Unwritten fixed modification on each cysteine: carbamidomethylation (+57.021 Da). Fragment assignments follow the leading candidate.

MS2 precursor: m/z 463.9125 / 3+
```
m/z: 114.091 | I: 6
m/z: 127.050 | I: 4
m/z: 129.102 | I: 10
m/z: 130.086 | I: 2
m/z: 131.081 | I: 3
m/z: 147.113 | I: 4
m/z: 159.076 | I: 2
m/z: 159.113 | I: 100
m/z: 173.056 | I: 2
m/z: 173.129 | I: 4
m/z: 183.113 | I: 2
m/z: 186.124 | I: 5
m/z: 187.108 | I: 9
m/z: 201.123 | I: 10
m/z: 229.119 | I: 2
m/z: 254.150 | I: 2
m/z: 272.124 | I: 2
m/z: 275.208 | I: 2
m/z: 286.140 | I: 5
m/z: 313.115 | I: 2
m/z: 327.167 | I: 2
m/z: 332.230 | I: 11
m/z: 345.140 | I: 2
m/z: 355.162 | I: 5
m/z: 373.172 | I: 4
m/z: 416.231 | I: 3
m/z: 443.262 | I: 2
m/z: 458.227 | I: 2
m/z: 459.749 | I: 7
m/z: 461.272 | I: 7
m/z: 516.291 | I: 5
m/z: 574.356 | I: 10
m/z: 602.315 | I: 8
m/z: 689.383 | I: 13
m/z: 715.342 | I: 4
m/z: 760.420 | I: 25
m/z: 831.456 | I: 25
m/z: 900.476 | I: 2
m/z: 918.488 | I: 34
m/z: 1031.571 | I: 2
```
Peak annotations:
- 159.11: a2
- 918.49: y9
- 760.42: y7
- 831.46: y8
- 689.38: y6
- 332.23: y3
- 201.12: int. LS
- 574.36: y5
- 129.10: y1-H2O
- 187.11: b2
- 602.32: y12++
- 459.75: y9++
- 461.27: y4
- 186.12: int. GK
- 516.29: y10++
- 286.14: int. GDL
- 373.17: int. GDLS
- 147.11: y1
- 173.13: int. LS-CO
- 131.08: int. SA-CO
- 416.23: y8++
- 275.21: y2
- 443.26: y4-H2O
- 130.09: y1-NH3
- 1031.57: y10
- 229.12: int. DL
- 173.06: int. GD
- 272.12: int. VGD
- 183.11: int. LS-H2O
- 159.08: int. SA
- 900.48: y9-H2O
- 345.14: int. SAAD
Best hit: SVGDLSAADLEGKK
Estimated confidence: confident
Alternative assignments: none in contention
Molecular formula: C58H100N16O23 | Theoretical neutral mass: 1388.7147 Da | Intensity explained: 92% | Bond coverage: 11 of 13 | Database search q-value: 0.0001 | Source protein: Phosphoglycerate kinase (KIW84_010283, A0A9D5B9J8) | Position in protein: 80-93 | Precursor neutral mass: 1388.716 Da | Residues whose order the peaks leave open: S1-V2, G3-D4

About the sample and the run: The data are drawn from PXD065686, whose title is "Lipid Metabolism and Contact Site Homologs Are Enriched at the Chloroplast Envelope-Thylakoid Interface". The sample was taken from Lathyrus oleraceus. Sample details: material: chloroplast membrane fraction; extract: sucrose gradient membrane fraction, in-gel tryptic digest. The sample was digested using trypsin. The instrument used was Orbitrap Eclipse.